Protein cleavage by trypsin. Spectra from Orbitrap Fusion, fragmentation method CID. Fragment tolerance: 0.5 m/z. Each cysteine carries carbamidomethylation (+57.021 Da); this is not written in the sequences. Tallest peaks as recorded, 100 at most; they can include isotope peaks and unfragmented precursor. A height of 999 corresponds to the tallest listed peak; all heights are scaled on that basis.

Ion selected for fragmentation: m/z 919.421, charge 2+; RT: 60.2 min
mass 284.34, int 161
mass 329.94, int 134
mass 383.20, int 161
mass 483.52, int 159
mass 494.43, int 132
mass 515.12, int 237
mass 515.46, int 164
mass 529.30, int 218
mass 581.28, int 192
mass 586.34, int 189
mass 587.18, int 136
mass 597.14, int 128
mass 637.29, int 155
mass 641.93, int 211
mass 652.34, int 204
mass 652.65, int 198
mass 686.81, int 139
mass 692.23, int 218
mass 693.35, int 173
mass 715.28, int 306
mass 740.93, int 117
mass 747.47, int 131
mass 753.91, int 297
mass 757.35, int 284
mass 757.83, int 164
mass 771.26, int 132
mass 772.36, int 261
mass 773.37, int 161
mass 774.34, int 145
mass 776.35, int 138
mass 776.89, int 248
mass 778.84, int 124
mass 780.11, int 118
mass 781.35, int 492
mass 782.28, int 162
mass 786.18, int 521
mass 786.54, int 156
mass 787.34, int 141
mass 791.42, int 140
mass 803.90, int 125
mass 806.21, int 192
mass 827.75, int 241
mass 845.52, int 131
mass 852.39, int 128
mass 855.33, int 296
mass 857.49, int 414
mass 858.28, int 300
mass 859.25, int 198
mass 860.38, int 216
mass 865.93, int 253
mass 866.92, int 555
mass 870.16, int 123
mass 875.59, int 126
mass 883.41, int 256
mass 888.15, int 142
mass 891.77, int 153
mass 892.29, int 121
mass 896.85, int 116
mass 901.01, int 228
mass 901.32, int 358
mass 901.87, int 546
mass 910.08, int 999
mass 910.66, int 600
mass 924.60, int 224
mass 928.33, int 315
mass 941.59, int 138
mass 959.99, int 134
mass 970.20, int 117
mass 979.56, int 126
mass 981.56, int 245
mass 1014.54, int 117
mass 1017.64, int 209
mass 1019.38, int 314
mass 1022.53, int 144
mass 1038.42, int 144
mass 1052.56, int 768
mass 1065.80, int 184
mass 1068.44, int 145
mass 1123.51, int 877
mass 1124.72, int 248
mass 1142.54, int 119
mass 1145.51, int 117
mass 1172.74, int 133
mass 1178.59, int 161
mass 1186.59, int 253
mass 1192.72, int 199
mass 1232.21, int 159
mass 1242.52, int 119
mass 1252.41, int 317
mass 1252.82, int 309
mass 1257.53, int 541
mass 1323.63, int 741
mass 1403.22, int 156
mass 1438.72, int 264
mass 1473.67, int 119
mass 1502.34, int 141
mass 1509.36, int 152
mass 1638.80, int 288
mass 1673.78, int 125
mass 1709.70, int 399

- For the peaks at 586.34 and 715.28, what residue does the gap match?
  A gap of 128.94 fits glutamate (E), residue mass 129.04.

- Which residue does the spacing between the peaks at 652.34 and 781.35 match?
  The gap equals 129.01 and corresponds to glutamate (E), which has a residue mass of 129.04.

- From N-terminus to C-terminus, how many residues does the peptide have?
  The peptide has 18 residues.

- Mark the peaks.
  y4 494.43, y5 581.28, y6 652.34, y7 781.35, y9 981.56, y10 1052.56, y11 1123.51, y12 1252.41, y13 1323.63, y14 1438.72, y16 1638.80, y17 1709.70, y17(2+) 855.33, b5 515.12, b6 586.34, b7 715.28, b8 786.18, b9 857.49, b10 928.33, b12 1186.59, b13 1257.53, y8-H2O 892.29, b4-NH3 383.20, b15-H2O 1473.67, b17-H2O 1673.78, precursor-H2O(2+) 910.66, y7 iso1 782.28

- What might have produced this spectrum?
  KAEADAEAAAEEASFAEK - confident

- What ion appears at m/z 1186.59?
  You are looking at b12 at m/z 1186.59, which corresponds to the first 12 residues (KAEADAEAAAEE), charge 1+.

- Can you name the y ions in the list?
  y4, y5, y6, y7, y9, y10, y11, y12, y13, y14, y16 and y17.